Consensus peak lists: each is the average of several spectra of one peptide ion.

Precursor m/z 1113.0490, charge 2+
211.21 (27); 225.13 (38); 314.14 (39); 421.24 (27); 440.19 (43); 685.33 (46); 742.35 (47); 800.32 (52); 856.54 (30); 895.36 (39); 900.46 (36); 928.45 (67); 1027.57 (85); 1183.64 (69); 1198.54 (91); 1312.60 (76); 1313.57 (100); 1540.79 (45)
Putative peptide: ALFESHGSVVGVELSMYSANK
Reliability: 90%
Not ruled out: none close
Mods: none
Elemental formula: C98H153N25O32S
Calculated monoisotopic mass: 2224.0834 Da
Explained intensity: 68%
Explained peaks:
800.32  y7
1198.54  y11
1540.79  y15
685.33  b6
742.35  b7
928.45  b9
1027.57  b10
1183.64  b12
1312.60  b13
900.46  a9
314.14  y3-H2O or b3-H2O

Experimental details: In terms of species, the sample is from Zea mays. Fragmentation used: HCD. The fragment scans are low resolution (about ±0.5 m/z).